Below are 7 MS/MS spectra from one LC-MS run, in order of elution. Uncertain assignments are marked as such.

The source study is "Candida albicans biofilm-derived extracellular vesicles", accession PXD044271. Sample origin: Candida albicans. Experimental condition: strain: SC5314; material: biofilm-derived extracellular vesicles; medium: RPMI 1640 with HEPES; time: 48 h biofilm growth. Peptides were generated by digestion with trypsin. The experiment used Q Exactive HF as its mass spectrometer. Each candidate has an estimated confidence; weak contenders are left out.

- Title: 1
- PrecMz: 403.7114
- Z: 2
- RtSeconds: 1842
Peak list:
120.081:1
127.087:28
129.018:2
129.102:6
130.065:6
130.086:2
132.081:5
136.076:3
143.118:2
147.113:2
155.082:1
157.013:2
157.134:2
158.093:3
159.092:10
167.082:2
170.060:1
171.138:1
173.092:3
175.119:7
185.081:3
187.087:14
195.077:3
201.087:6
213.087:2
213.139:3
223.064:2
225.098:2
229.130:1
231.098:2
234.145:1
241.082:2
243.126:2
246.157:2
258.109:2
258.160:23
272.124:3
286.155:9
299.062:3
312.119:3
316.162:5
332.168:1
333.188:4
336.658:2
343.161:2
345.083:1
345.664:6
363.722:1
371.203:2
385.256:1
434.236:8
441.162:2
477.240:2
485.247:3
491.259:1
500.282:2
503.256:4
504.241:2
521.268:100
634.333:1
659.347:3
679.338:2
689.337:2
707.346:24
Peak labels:
y_1 +R	175.119
y_2 +A	246.157
y_3 +S	333.188
y_4 +T	434.236
y_5 +S	521.268
y_6 +W	707.346
b_2 +VW	286.155
y_1-17	158.093
y_2-17	229.130
y_3-17	316.162
y_5-18	503.256
y_5-17	504.241
y_6-18	689.337
y_6-17^2+	345.664
a_2	258.160
Imm-W	159.092
Possible identities:
1) VWSTSAR 99%
Modified residues: none
Molecular formula: C35H55N11O11
Mass error: -0.0 ppm
Share of listed intensity explained: 58%
Taxon: Candida albicans
Specificity: one end was not made by the enzyme

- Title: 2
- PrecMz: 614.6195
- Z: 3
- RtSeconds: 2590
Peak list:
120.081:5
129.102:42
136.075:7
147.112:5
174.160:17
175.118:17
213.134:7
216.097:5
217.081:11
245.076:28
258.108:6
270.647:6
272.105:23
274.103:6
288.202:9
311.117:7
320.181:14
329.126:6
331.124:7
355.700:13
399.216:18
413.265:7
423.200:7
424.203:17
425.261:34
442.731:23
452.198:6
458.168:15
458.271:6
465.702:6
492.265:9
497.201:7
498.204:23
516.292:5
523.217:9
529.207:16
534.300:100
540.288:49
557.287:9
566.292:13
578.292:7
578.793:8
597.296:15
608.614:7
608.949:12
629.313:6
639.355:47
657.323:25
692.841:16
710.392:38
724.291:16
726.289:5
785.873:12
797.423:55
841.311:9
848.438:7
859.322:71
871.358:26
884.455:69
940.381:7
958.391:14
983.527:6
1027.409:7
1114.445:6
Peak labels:
y_1 +R	175.118
y_2 +I	288.202
y_3 +H	425.261
y_3^2+	213.134
y_4 +D	540.288
y_4^2+	270.647
y_5 +V	639.355
y_5^2+	320.181
y_6 +A	710.392
y_6^2+	355.700
y_7 +S	797.423
y_7^2+	399.216
y_8 +S	884.455
y_8^2+	442.731
y_9 +V	983.527
y_9^2+	492.265
y_11^2+ +GD	578.292
y_13^2+ +GT	657.323
y_14^2+ +A	692.841
y_16^2+ +GE	785.873
b_2 +C(pyrocam)K	272.105
b_3 +G	329.126
b_4 +E	458.168
b_5 +A	529.207
b_9	859.322
b_10 +V	958.391
b_11^2+ +S	523.217
b_3-18	311.117
b_8-18	726.289
b_9-18	841.311
b_10-18	940.381
b_11-18	1027.409
b_12-18	1114.445
p-18^3+	608.614
int GTG	216.097
int GEA	258.108
int TGD	274.103
int GTGD	331.124
int AVDH	423.200
y_11^2+ isotope	578.793
p-18^3+ isotope	608.949
Possible identities:
1) C(pyrocam)KGEAGTGDVSSAVDHIR 75%

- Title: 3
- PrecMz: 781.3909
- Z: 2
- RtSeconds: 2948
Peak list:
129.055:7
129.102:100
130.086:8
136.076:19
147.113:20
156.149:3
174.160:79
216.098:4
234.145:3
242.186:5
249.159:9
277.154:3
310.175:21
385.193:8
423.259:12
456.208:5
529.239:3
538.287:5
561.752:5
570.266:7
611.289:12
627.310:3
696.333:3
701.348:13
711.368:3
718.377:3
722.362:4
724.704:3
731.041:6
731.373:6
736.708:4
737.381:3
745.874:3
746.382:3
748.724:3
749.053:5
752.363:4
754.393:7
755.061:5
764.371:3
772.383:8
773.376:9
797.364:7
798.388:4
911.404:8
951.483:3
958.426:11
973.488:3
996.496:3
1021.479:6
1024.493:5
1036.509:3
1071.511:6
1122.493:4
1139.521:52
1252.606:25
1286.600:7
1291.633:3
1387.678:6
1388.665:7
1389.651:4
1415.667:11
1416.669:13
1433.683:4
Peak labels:
y_1 +K	147.113
y_2 +Y	310.175
y_3 +L	423.259
y_4 +D	538.287
y_7 +WNL	951.483
y_10 +NPE	1291.633
b_3 +RNN	385.193
b_5 +PE	611.289
b_6 +W	797.364
b_7 +N	911.404
b_7^2+	456.208
b_8 +L	1024.493
b_9 +D	1139.521
b_9^2+	570.266
b_10 +L	1252.606
b_11 +Y	1415.667
y_1-18	129.102
y_1-17	130.086
b_9-17	1122.493
b_9-17^2+	561.752
a_8	996.496
a_11	1387.678
p-18^2+	772.383
int LY-28	249.159
int LY	277.154
int WNLD	529.239
Imm-Y	136.076
b_11 isotope	1416.669
Possible identities:
1) RNNPEWNLDLYK 99%
Modified residues: none
Molecular formula: C70H104N20O21
Mass error: -0.8 ppm
Share of listed intensity explained: 61%
Taxon: Candida albicans
Specificity: one end was not made by the enzyme

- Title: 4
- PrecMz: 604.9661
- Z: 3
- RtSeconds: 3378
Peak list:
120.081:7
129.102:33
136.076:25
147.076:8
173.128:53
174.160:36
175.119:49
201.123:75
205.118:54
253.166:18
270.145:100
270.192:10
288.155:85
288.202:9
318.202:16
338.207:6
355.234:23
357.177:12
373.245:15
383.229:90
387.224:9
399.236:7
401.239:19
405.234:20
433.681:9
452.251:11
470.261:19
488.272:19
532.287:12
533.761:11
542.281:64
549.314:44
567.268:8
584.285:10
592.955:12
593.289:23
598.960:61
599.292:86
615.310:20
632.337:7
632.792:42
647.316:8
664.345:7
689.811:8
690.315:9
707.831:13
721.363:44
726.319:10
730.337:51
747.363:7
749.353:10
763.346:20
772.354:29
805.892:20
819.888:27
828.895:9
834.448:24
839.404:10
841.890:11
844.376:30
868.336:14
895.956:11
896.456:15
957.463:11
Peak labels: none
Possible identities: no confident match

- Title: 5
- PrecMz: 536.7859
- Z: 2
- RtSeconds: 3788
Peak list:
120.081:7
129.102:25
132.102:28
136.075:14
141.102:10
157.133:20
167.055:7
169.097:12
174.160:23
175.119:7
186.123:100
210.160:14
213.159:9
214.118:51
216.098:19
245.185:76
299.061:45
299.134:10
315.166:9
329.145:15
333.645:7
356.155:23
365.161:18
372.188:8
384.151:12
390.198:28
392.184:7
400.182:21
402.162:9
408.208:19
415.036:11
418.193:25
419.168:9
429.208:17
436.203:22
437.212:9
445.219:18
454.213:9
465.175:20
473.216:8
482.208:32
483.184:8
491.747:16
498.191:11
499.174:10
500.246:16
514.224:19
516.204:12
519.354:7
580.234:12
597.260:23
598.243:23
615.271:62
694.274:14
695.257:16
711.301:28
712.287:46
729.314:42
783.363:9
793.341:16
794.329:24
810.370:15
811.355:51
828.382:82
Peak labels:
y_1 +L	132.102
y_2 +L	245.185
b_2 +NV	214.118
b_3 +D	329.145
b_4 +A	400.182
b_5 +N	514.224
b_6 +T	615.271
b_7 +N	729.314
b_8 +V	828.382
b_6-18	597.260
b_6-17	598.243
b_7-18	711.301
b_7-17	712.287
b_8-18	810.370
b_8-17	811.355
a_2	186.123
a_4	372.188
int VL	213.159
int NT	216.098
int TNV	315.166
int DANT	402.162
int NTNV	429.208
Possible identities:
1) NVDANTNVLL 99%
Modified residues: none
Molecular formula: C45H77N13O17
Mass error: +1.1 ppm
Share of listed intensity explained: 54%
Taxon: Candida albicans
Specificity: one end was not made by the enzyme

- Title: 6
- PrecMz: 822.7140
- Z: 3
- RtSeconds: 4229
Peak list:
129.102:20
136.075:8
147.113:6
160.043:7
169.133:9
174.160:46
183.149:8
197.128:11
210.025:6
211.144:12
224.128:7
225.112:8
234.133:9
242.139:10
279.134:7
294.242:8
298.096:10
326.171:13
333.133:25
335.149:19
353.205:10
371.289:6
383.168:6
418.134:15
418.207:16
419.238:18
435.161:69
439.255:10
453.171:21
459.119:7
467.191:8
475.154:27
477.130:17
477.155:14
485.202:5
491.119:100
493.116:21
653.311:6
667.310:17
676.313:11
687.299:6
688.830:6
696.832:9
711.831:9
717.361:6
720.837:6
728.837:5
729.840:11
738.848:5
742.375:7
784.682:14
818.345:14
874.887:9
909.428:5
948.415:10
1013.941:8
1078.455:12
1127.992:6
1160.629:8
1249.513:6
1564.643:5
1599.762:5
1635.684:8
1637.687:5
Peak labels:
y_1 +K	147.113
y_12	1564.643
y_13 +A	1635.684
y_13^2+	818.345
y_14^2+ +I	874.887
y_15^2+ +F	948.415
y_16^2+ +M	1013.941
y_17^2+ +E	1078.455
y_18^2+ +V	1127.992
y_19^3+ +P	784.682
b_2 +LP	211.144
b_4 +VE	439.255
b_6 +MF	717.361
y_1-18	129.102
a_2	183.149
Imm-Y	136.075
Possible identities:
1) LPVEMFIATESDYEKEFC(cam)EK with an M+1 precursor 90%
Modified residues: carbamidomethylation on C18
Molecular formula: C110H165N23O37S2
Share of listed intensity explained: 19%
Taxon: Candida albicans

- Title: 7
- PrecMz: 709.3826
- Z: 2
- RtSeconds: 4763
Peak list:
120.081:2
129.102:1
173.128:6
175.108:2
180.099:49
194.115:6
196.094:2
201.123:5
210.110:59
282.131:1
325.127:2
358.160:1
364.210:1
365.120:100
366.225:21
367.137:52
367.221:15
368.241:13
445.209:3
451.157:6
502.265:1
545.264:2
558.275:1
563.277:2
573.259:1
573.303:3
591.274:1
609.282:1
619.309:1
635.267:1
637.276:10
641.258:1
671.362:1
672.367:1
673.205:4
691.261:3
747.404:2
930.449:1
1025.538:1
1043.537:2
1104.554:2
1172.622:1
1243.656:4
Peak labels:
y_2 +VG	175.108
y_6	619.309
y_7 +K	747.404
y_10 +DEL	1104.554
b_2 +SL	201.123
b_5 +LDE	558.275
b_6 +L	671.362
b_10	1172.622
b_11 +A	1243.656
a_2	173.128
Imm-F	120.081
Possible identities:
1) SLLDELKPEFAVG 90%
Modified residues: none
Molecular formula: C65H104N14O21
Mass error: +0.4 ppm
Share of listed intensity explained: 7%
Taxon: Candida albicans
Specificity: one end was not made by the enzyme